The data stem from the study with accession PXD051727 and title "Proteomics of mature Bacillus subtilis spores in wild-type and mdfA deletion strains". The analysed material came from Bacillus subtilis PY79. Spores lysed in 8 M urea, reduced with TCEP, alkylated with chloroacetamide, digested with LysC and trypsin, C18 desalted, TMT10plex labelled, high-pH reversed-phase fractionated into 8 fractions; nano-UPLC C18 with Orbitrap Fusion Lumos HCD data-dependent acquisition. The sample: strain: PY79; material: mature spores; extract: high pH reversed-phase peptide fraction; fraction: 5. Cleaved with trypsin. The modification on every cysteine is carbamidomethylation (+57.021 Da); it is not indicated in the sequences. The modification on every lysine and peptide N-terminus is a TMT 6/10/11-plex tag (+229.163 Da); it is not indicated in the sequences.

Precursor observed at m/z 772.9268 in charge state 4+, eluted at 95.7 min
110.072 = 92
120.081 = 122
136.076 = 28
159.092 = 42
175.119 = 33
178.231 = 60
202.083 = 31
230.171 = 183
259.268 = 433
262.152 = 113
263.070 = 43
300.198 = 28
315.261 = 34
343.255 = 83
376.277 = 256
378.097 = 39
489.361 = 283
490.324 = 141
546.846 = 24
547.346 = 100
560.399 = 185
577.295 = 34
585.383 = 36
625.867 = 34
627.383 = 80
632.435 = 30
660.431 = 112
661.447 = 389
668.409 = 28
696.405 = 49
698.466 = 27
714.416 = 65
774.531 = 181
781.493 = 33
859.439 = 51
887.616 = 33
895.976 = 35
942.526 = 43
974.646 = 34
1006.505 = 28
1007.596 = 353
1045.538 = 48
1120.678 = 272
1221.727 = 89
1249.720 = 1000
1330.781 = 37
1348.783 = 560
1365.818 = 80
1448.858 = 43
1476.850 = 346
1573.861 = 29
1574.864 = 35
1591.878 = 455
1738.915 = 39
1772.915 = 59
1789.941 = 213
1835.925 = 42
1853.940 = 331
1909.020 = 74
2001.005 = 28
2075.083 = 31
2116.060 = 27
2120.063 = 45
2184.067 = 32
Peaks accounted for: imm F = 120.081, imm Y = 136.076, internal-NS = 202.083, whole tag = 230.171, internal-DM(ox) = 263.070, y1 = 376.277, internal-DM(ox)D = 378.097, y2 = 489.361, y3 = 560.399, y4 = 661.447, b3-NH3 = 698.466, y5 = 774.531, y6 = 887.616, y7 = 974.646, b5 = 1007.596, b6 = 1120.678, a7 = 1221.727, b7 = 1249.720, b8-H2O = 1330.781, b8 = 1348.783, a9 = 1448.858, b9 = 1476.850, b10-H2O = 1573.861, b10-NH3 = 1574.864, b10 = 1591.878, b11 = 1738.915, b12-CH4SO = 1789.941, b12-H2O = 1835.925, b12 = 1853.940, b13 = 2001.005, b15-H2O = 2184.067
Rank 1: KAGYEIEVQDM(ox)DFNSLITALK
Match confidence: 99%
PTMs: oxidation on M11
Formula: C130[13C]12H229N28[15N]3O42S
Share of listed intensity explained: 72%
Cleavages seen: 16 of 20
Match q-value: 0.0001
Taxon: Bacillus subtilis
Measured neutral mass: 3087.678 Da
Order not shown by the fragments: K1-E5